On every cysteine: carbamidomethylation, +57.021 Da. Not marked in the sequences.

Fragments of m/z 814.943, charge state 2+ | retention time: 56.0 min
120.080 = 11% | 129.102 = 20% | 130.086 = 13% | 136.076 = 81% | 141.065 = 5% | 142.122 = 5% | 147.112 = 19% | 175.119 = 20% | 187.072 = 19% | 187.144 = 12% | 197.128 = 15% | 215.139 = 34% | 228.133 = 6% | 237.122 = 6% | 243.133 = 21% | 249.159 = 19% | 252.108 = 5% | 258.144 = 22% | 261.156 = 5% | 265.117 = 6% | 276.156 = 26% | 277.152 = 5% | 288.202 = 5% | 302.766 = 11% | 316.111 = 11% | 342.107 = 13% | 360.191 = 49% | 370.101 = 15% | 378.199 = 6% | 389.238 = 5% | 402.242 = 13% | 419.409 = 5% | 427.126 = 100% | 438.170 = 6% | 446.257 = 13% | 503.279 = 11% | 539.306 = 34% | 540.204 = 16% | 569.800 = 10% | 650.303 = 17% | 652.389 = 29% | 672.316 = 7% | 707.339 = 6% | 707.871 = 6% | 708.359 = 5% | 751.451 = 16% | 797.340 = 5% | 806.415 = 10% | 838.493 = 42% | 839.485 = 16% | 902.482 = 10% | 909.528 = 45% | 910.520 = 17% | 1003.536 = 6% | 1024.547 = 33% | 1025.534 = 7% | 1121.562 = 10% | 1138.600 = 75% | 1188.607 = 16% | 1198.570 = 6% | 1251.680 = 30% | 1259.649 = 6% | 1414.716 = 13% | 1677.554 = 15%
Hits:
1. LTYLNDASVLHNLR, 99%
Modified residues: none
Formula: C72H117N21O22
Monoisotopic mass: 1627.8682 Da
Share of listed intensity explained: 60%
Cleavage: one end was not made by the enzyme
Residues the ladder does not order: L1-T2
Peak annotations: 175.12 = y1, 288.20 = y2, 402.24 = y3, 539.31 = y4, 652.39 = y5, 751.45 = y6, 838.49 = y7, 909.53 = y8, 1024.55 = y9, 1138.60 = y10, 569.80 = y10²⁺, 1251.68 = y11, 1414.72 = y12, 707.87 = y12²⁺, 215.14 = b2, 378.20 = b3, 446.26 = y8-H2O²⁺, 1121.56 = y10-NH3, 197.13 = b2-H2O, 360.19 = b3-H2O, 187.14 = a2, 806.42 = parent-NH3²⁺, 187.07 = internal-DA, 228.13 = internal-LN, 237.12 = internal-TY-CO, 249.16 = internal-YL-CO, 252.11 = internal-HN, 258.14 = internal-ASV, 265.12 = internal-TY, 277.15 = internal-YL, 136.08 = Y immonium

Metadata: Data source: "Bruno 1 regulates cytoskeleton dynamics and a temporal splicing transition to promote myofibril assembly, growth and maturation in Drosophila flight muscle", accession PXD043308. In terms of species, the sample is from Drosophila melanogaster. Peptides were produced with trypsin as the protease. The instrument in this experiment was Q Exactive HF; ions were fragmented by HCD.